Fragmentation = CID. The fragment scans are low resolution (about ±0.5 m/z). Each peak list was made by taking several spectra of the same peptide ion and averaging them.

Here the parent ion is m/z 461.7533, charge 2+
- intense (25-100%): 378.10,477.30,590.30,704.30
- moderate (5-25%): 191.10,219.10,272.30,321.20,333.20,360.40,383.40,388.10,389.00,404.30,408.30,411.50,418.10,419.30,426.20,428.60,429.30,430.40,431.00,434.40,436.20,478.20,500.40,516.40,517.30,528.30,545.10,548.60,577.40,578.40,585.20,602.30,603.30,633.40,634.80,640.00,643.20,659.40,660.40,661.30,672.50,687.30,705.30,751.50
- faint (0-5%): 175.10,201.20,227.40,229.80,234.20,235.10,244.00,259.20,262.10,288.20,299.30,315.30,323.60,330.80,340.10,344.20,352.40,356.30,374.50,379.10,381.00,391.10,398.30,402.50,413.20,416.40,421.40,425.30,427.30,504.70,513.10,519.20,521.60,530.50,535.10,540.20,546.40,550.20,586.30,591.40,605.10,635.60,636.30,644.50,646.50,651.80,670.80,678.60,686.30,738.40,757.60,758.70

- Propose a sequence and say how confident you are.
  AFNLVGSSK
Match probability: 99%
Could also be: n/a

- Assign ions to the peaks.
  a2 191.10
b2 219.10
y2 234.20
y3 321.20
b3 333.20
y4 378.10
y4 isotope 379.10
y8++ 426.20
b4-NH3 429.30
y5 477.30
y5 isotope 478.20
b5-NH3 528.30
b5 545.10
y6 590.30
y6 isotope 591.40
b6 602.30
y7-NH3 687.30
y7 704.30
y7 isotope 705.30

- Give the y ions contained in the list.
  y2, y3, y4, y5, y6, y7 and y8.

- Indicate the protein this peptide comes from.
  Tetratricopeptide repeat protein 1 (tpr1, O42668), residues 422 to 430.